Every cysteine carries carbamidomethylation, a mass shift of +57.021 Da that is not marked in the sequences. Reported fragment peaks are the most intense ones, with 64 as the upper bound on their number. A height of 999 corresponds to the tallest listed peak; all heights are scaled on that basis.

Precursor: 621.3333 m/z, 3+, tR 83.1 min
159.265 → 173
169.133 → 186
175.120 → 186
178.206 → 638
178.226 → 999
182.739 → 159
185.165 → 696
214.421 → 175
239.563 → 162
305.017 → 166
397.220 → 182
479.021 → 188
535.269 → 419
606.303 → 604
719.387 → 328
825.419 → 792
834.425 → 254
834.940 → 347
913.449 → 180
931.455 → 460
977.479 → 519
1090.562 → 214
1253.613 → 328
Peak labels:
825.42 → y13^2+
185.17 → a2
606.30 → y5
977.48 → y8
535.27 → y4
719.39 → y6
1253.61 → y10
1090.56 → y9
175.12 → y1
397.22 → PGK(+114.04) internal
Potential peptides:
- VLPGK(+114.04)YLEEIATQMR (confidence 99%)
Calculated mass: 1860.9768 Da
Matched intensity: 51%
Backbone bonds with an ion: 8 of 14
Source protein: ATP-dependent 6-phosphofructokinase, platelet type (PFKP, Q01813)
Position in protein: 482-496
Taxon: Homo sapiens
Observed mass: 1860.978 Da
Residues whose order the peaks leave open: V1-L2, P3-K5, T12-M14

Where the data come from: Biological source: Homo sapiens. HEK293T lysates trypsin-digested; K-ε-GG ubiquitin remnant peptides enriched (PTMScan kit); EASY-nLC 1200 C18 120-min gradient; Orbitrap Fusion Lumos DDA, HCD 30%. Sample conditions: strain: HEK293T; material: cells; genotype: mysterin RING finger and ATPase mutant (H4014N/K2426A/K2775A) overexpression; extract: K-ε-GG ubiquitin remnant peptide enrichment. The protease used was trypsin. Fragmentation by HCD; spectra measured on Orbitrap Fusion Lumos.